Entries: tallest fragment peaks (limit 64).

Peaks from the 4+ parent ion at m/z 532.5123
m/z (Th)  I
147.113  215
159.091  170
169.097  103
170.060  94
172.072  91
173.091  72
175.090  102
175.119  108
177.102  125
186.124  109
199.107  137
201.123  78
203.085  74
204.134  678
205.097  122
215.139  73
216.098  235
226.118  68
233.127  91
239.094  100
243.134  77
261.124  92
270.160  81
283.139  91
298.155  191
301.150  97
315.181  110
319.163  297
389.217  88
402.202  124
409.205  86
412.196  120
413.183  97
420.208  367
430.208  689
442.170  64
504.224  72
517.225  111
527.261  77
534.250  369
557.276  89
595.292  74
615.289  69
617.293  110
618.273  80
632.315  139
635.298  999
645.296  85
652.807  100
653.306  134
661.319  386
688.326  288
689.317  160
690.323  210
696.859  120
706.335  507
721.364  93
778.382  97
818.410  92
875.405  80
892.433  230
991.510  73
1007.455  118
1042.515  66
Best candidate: KWDPYKQGFGNVATNTDGK picked at isotope +1
Match confidence: very likely
Elemental formula: C95H140N26O30 | Calculated mass: 2125.0229 Da | Organism: Homo sapiens | Observed mass: 2126.020 Da (M+1 peak)
Assignments: 147.113 y1+; 159.091 imm. W; 172.072 GN internal; 173.091 AT internal; 177.102 GF-CO internal; 186.124 y2-H2O+; 204.134 y2+; 205.097 GF internal; 216.098 TN internal; 233.127 PY-CO internal; 261.124 PY internal; 298.155 b2-NH3+; 301.150 y3-H2O+; 315.181 b2+; 319.163 y3+; 389.217 PYK internal; 402.202 y4-H2O+; 412.196 b3-H2O+; 413.183 b3-NH3+; 420.208 y4+; 430.208 b3+; 517.225 y5-NH3+; 527.261 b4+; 534.250 y5+; 595.292 b10-H2O++; 617.293 y6-H2O+; 618.273 y6-NH3+; 635.298 y6+; 652.807 b11-NH3++; 653.306 b11-NH3++ iso1; 661.319 b11++; 688.326 y7-H2O+; 690.323 b5+; 706.335 y7+; 721.364 PYKQGF internal

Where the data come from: The biological source of the sample is Homo sapiens. Conditions of this sample: clinical group: rheumatoid arthritis; material: CD8+ T cells; treatment: tocilizumab; time: 4 months; method: LC-MS/MS Q Exactive. Peptides were generated by digestion with trypsin. MS/MS fragmentation: HCD.